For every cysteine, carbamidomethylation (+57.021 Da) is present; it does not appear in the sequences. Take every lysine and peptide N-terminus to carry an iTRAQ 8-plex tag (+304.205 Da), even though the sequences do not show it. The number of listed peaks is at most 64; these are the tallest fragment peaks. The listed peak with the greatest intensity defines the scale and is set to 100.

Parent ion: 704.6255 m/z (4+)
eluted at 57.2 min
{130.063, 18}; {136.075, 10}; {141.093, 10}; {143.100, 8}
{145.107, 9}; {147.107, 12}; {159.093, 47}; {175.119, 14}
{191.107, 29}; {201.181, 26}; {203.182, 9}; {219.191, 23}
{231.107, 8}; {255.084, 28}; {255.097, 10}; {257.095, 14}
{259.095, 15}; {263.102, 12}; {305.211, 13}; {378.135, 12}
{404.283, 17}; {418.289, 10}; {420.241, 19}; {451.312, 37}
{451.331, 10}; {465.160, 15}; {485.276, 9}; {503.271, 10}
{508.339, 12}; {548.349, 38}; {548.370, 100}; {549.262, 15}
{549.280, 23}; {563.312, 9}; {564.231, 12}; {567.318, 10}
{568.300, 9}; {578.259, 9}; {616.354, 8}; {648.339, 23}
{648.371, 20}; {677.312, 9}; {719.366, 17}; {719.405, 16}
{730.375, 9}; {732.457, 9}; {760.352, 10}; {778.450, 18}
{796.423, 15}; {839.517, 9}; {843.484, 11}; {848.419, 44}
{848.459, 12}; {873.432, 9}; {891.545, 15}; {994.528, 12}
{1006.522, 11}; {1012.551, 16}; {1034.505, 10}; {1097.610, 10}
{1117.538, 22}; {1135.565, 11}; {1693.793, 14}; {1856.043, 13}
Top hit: DEVAEWTLSDFDVILTEPK
Probability correct: 99%
Modified residues: only the fixed ones
Calculated monoisotopic mass: 2814.4789 Da
Error: -2.1 ppm
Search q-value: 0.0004
Residues the ladder does not order: A4-E5, L8-I14, T16-E17
Assigned peaks:
ion	m/z
y2	548.370
imm(W)	159.093
b5	848.419
y1	451.312
b2	549.280
b3	648.339
b7-H2O	1117.538
b1	420.241
y4	778.450
internal SDFD	465.160
y5	891.545
cleaved tag	305.211
b7	1135.565
b6	1034.505

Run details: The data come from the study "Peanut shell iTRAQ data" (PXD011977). organism=Arachis hypogaea. Sample conditions: run type: fraction series; material: shell; extract: high-pH reversed-phase peptide fraction; itraq channels: mixed treatment conditions. The peptides result from digestion with trypsin. Which instrument? TripleTOF 5600.